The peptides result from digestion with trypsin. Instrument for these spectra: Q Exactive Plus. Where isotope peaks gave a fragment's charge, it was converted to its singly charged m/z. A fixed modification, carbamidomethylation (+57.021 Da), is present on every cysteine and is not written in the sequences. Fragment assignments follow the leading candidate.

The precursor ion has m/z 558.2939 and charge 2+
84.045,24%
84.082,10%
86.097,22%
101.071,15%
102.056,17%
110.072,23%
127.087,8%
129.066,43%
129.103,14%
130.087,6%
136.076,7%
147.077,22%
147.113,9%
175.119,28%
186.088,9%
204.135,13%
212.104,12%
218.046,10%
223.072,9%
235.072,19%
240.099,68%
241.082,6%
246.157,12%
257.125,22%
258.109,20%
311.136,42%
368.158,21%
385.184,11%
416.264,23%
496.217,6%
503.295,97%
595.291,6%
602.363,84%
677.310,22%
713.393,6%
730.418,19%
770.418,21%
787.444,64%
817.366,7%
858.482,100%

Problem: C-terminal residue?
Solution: R (arginine).

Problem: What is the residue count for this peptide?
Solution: The peptide is 11 residues long.

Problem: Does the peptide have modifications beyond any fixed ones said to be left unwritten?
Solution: None.

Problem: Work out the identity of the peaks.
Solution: 175.119 -> y1, 246.157 -> y2, 416.264 -> y4, 503.295 -> y5, 602.363 -> y6, 730.418 -> y7, 787.444 -> y8, 858.482 -> y9, 258.109 -> b2, 713.393 -> y7-17, 770.418 -> y8-17, 240.099 -> b2-18, 241.082 -> b2-17, 311.136 -> b3-18, 368.158 -> b4-18, 496.217 -> b5-18, 595.291 -> b6-18, 102.056 -> a1, 129.066 -> internal-AG, 186.088 -> internal-GQ, 257.125 -> internal-QAG, 385.184 -> internal-QAGQ, 84.045 -> E-18 immonium, 86.097 -> L/I immonium, 101.071 -> Q immonium

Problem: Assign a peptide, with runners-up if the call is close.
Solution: EQAGQVSGIAR
Confidence: 99%